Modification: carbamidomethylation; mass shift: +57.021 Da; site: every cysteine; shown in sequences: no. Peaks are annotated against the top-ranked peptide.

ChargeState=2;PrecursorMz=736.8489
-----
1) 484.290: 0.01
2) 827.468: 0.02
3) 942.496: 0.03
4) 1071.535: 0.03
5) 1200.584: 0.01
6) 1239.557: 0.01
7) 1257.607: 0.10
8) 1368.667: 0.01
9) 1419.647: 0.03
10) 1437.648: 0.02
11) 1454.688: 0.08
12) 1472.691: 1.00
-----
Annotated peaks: 484.290: y4; 827.468: y7; 942.496: y8; 1071.535: y9; 1200.584: y10; 1257.607: y11; 1239.557: b11; 1472.691: p
Possible peptides:
1. SQGEEDTLEHLSK - firm
Elemental formula: C60H97N17O26 | Calculated mass: 1471.6791 Da | Precursor mass error: +2.8 ppm | Cleavages seen: 7 of 12 | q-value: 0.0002 | Order not fixed by the main ion series: S1-Q2, T7-E9, H10-L11, S12-K13

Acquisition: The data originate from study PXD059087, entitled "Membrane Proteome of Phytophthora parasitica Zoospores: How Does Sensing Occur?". The sample was prepared from Phytophthora nicotianae. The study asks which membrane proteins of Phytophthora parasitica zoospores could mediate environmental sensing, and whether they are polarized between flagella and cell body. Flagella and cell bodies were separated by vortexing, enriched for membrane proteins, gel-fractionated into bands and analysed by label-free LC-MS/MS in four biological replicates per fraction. Recorded for this sample: material: zoospore flagella membrane fraction; time: zoospore stage; medium: V8 liquid medium, then 2% water agar for 7 days, zoospores released in water; extract: membrane-enriched (Mem-PER), SDS-PAGE gel band in-gel tryptic digest. Digestion: trypsin. What were the spectra measured on? timsTOF Pro.